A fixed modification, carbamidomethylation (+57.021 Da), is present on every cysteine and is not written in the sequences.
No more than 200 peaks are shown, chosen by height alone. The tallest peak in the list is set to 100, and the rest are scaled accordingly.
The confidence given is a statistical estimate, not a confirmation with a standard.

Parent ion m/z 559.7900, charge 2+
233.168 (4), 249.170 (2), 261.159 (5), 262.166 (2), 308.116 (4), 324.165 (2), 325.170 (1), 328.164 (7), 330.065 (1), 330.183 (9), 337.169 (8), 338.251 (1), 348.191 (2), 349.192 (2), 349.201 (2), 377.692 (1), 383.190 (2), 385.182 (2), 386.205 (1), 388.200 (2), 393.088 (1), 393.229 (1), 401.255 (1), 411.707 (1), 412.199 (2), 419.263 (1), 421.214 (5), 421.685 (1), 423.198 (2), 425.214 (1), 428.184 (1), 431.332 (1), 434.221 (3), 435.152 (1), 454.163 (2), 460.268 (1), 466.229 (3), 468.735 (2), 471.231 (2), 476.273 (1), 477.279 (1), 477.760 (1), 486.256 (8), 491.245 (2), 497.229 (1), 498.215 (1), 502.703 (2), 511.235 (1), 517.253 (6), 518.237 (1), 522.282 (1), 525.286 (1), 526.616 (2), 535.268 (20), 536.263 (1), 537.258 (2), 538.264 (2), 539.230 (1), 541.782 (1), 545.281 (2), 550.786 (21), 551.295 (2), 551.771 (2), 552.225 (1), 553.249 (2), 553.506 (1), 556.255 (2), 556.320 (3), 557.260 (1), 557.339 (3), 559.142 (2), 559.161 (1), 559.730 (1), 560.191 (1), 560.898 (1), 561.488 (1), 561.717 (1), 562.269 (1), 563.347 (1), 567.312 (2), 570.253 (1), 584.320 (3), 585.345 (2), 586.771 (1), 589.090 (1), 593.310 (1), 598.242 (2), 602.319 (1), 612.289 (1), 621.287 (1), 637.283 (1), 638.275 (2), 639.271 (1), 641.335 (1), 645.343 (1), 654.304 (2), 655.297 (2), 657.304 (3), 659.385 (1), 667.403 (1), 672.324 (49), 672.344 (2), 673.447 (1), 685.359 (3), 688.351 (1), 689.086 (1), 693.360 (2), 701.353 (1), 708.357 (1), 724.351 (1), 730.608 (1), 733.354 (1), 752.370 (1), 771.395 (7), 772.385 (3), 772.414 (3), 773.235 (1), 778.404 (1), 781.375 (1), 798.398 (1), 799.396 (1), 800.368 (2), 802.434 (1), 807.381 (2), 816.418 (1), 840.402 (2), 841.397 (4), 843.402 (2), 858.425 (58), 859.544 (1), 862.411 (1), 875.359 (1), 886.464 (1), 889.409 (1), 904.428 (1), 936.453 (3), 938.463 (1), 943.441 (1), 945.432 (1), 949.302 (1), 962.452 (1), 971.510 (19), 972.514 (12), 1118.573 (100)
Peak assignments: 434.22 [y4] | 535.27 [y5] | 672.32 [y6] | 771.40 [y7] | 386.21 [y7 2+] | 858.43 [y8] | 971.51 [y9] | 486.26 [y9 2+] | 261.16 [b2] | 348.19 [b3] | 584.32 [b5] | 685.36 [b6] | 816.42 [b7] | 517.25 [y5-H2O] | 518.24 [y5-NH3] | 654.30 [y6-H2O] | 655.30 [y6-NH3] | 377.69 [y7-NH3 2+] | 840.40 [y8-H2O] | 841.40 [y8-NH3] | 330.18 [b3-H2O] | 798.40 [b7-H2O] | 233.17 [a2] | 550.79 [prec-H2O 2+] | 1118.57 [prec] | 324.17 [internal SVH] | 425.21 [internal SVHT] | 972.51 [y9 iso1]
Call: FLSVHTMGAR (confidence 0.99)
Modifications: none
Chemical formula: C49H79N15O13S
Theoretical neutral mass: 1117.5702 Da
Explained intensity: 66%
Backbone bonds with an ion: 7 of 9
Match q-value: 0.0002
From protein: NADH-ubiquinone oxidoreductase subunit (CCNA_03718, A0A0H3CCA7)
Position in protein: 89-98
Species: Caulobacter vibrioides
Order not shown by the fragments: G8-R10

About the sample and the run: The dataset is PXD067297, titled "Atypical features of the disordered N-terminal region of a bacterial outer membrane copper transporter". The sample is from Caulobacter vibrioides NA1000. Proteins were cut into peptides with trypsin. MS used: timsTOF Pro.